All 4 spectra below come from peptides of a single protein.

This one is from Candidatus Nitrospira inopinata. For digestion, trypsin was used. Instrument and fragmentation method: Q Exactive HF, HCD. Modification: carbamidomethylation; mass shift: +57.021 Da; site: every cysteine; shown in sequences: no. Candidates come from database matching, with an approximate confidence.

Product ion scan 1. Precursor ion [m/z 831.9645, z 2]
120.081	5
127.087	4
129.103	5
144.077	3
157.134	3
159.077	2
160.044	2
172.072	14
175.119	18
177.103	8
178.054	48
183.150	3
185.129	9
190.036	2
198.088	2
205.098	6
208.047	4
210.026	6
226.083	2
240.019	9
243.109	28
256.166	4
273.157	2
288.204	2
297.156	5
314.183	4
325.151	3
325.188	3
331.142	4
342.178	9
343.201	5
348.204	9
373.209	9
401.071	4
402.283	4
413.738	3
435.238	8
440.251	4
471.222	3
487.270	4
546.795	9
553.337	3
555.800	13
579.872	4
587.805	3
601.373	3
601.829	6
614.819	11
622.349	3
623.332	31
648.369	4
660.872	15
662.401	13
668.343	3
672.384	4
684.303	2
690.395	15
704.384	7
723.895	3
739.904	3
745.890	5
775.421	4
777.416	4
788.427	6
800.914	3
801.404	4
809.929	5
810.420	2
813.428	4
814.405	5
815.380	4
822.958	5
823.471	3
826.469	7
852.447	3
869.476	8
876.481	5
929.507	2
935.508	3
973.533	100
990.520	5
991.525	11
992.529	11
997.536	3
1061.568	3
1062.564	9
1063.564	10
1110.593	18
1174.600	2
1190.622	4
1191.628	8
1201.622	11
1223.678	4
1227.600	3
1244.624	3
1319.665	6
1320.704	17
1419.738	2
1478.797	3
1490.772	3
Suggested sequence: LAASPLHPVETATTVR, 0.99
Annotated peaks:
973.533: y9+
175.119: y1+
1110.593: y10+
690.395: b7+
660.872: y12++
555.800: y10++
662.401: a7+
185.129: b2+
373.209: int(ATTV)
546.795: y10-H2O++
348.204: int(PLH)
435.238: int(SPLH)
704.384: y13++
876.481: y8+
822.958: p-H2O++
343.201: b4+
648.369: y6+
777.416: y7+
256.166: b3+
1223.678: y11+
440.251: b5+
487.270: y9++
775.421: y15++
672.384: b7-H2O+
553.337: b6+
157.134: a2+
739.904: y14++
325.188: b4-H2O+
1478.797: y14+

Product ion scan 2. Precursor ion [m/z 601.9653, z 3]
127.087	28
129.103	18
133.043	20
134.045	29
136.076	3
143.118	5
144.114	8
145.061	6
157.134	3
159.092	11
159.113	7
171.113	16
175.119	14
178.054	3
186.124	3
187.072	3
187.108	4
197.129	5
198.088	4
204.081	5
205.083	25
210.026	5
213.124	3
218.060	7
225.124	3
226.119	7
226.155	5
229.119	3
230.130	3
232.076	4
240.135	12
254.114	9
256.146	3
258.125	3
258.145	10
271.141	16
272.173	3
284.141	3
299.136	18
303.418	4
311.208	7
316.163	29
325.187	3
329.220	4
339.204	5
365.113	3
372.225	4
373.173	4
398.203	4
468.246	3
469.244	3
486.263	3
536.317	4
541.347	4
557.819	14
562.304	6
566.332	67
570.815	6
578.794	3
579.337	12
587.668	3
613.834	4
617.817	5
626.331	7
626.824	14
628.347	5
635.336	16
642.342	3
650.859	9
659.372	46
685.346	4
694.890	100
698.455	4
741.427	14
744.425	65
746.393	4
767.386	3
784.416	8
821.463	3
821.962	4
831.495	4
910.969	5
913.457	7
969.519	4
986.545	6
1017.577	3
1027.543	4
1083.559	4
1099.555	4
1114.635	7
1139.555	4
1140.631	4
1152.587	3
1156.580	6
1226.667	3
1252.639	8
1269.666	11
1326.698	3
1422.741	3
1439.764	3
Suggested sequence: IGSVEVRPMK(carb)ELGCAD, 0.90
Annotated peaks:
134.045: y1+
205.083: y2+
133.043: imm C(cam)
171.113: b2+
635.336: b11++
626.824: b11-NH3++
741.427: b7+
240.135: b3-H2O+
1269.666: b11+
258.145: b3+
1252.639: b11-NH3+
626.331: b11-H2O++
570.815: b10++
562.304: b10-NH3++
143.118: a2+
339.204: b4-H2O+
373.173: int(GSVE)
1140.631: b10+
969.519: b9+
1439.764: b13+
187.072: y2-H2O+
1422.741: b13-NH3+
468.246: b5-H2O+
365.113: y3+
486.263: b5+

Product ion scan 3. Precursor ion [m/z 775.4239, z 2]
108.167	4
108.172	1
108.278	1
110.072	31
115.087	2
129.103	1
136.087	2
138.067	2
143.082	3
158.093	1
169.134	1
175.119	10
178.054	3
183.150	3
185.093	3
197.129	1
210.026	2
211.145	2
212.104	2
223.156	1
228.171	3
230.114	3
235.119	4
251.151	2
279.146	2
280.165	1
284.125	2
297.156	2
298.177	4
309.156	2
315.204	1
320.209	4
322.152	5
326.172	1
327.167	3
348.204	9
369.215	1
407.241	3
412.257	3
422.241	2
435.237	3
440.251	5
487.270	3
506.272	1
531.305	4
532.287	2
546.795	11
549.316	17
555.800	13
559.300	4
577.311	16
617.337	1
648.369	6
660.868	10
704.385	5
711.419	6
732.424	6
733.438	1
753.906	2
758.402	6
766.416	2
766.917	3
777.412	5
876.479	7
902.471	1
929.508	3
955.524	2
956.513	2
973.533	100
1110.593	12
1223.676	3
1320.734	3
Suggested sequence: AASPLHPVETATTVR, 0.99
Annotated peaks:
973.533: y9+
110.072: imm H
549.316: a6+
577.311: b6+
555.800: y10++
1110.593: y10+
546.795: y10-H2O++
175.119: y1+
660.868: y12++
348.204: int(PLH)
876.479: y8+
648.369: y6+
704.385: y13++
777.412: y7+
440.251: b5+
235.119: int(HP)
298.177: int(SPL)
559.300: b6-H2O+
487.270: y9++
412.257: a5+
766.917: p-H2O++ isotope
143.082: b2+
1320.734: y12+
435.237: int(SPLH)
1223.676: y11+
230.114: b3+
183.150: int(PL-CO)
185.093: int(SP)
327.167: b4+
766.416: p-H2O++
955.524: y9-H2O+
211.145: int(PL)
956.513: y9-NH3+
309.156: b4-H2O+
115.087: a2+
422.241: b5-H2O+
251.151: int(LH)
212.104: b3-H2O+
158.093: y1-NH3+
169.134: int(PV-CO)
280.165: int(SPL-H2O)
902.471: b9+
223.156: int(LH-CO)
197.129: int(PV)
326.172: int(PVE)
369.215: int(ASPL)

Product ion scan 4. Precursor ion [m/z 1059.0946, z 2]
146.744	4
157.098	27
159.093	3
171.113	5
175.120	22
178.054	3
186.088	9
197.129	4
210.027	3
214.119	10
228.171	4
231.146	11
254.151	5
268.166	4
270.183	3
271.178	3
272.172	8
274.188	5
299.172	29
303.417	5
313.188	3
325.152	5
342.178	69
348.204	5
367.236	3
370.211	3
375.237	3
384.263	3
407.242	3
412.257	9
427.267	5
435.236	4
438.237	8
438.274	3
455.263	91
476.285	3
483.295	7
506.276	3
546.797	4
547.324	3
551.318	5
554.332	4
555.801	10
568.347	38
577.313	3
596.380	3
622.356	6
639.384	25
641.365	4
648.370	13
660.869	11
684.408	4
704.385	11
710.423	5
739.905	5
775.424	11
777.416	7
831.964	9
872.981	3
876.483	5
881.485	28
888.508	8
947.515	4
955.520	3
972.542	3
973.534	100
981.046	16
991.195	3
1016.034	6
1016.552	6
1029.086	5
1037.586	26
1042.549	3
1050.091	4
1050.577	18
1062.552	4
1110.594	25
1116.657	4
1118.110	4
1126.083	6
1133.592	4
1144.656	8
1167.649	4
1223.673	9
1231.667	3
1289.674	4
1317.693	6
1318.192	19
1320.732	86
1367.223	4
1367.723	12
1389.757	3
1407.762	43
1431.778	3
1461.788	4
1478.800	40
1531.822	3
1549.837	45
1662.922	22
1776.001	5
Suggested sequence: (carb)-IGQLLAASPLHPVETATTVR, 0.85
Annotated peaks:
973.534: y9+
455.263: b4+
1320.732: y12+
342.178: b3+
1549.837: y15+
1407.762: y13+
1478.800: y14+
568.347: b5+
299.172: int(GQL)
157.098: b1+
1110.594: y10+
639.384: b6+
1662.922: y16+
175.120: y1+
1050.577: p-NH3++
981.046: y19++
648.370: y6+
704.385: y13++
775.424: y15++
660.869: y12++
214.119: b2+
555.801: y10++
1223.673: y11+
412.257: int(GQLL)
831.964: y16++
186.088: int(GQ)
888.508: y17++
438.237: b4-NH3+
1144.656: b11+
777.416: y7+
622.356: b6-NH3+
710.423: b7+
348.204: int(PLH)
1776.001: y17+
739.905: y14++
876.483: y8+
551.318: b5-NH3+
427.267: a4+
274.188: y2+
325.152: b3-NH3+
1050.091: p-H2O++
197.129: int(PV)
435.236: int(SPLH)
546.797: y10-H2O++
1116.657: a11+
1389.757: y13-H2O+
547.324: y5+
476.285: y4+
1531.822: y15-H2O+
375.237: y3+
972.542: y19-NH3++
955.520: y9-H2O+

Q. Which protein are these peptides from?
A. YCII-related domain-containing protein (NITINOP_1533, A0A0S4KPZ8).

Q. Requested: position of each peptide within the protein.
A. IGQLLAASPLHPVETATTVR (39-58), LAASPLHPVETATTVR (43-58), AASPLHPVETATTVR (44-58), IGSVEVRPMKELGCAD (104-119).

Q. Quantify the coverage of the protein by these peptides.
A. 36/119 residues (30%).